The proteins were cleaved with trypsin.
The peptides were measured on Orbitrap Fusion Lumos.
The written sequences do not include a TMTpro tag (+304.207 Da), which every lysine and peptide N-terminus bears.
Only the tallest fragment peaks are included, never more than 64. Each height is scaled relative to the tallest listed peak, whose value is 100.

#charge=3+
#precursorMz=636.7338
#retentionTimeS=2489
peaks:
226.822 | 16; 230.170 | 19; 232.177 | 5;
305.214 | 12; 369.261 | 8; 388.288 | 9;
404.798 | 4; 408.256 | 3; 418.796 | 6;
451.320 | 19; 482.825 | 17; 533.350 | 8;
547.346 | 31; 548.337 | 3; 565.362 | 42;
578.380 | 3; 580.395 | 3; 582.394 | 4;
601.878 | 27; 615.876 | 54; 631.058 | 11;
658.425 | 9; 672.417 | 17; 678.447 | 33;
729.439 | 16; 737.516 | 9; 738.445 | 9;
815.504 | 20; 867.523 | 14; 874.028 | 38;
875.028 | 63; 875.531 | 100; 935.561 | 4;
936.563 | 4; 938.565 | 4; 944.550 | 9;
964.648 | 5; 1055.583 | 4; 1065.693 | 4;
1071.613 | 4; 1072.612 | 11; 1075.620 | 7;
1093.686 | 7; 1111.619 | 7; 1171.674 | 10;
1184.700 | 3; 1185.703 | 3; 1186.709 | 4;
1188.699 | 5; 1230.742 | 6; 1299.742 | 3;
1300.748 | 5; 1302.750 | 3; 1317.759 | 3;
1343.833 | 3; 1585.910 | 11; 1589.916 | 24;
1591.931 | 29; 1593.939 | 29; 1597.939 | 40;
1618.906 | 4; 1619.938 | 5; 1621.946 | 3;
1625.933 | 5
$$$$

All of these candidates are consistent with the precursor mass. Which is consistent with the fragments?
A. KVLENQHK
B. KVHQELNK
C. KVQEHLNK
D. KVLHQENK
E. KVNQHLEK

C; KVQEHLNK. A count of matched b and y ions gives 7 for A, 14 for B, 20 for C, 10 for D and 7 for E.

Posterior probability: 0.99
Fragment assignments: b5(2+) at 615.876, y2 at 565.362, y3 at 678.447, b4(2+) at 547.346, y4 at 815.504, y1 at 451.320, b3(2+) at 482.825, b6(2+) at 672.417, b7(2+) at 729.439, tag ion at 305.214, y6 at 1072.612, prec-NH3(3+) at 631.058, y7 at 1171.674, b1 at 737.516, y5 at 944.550, b1(2+) at 369.261, b4 at 1093.686, b2(2+) at 418.796, b5 at 1230.742, b3 at 964.648, y6-NH3 at 1055.583, a4 at 1065.693, y4(2+) at 408.256, y2-NH3 at 548.337, b6 at 1343.833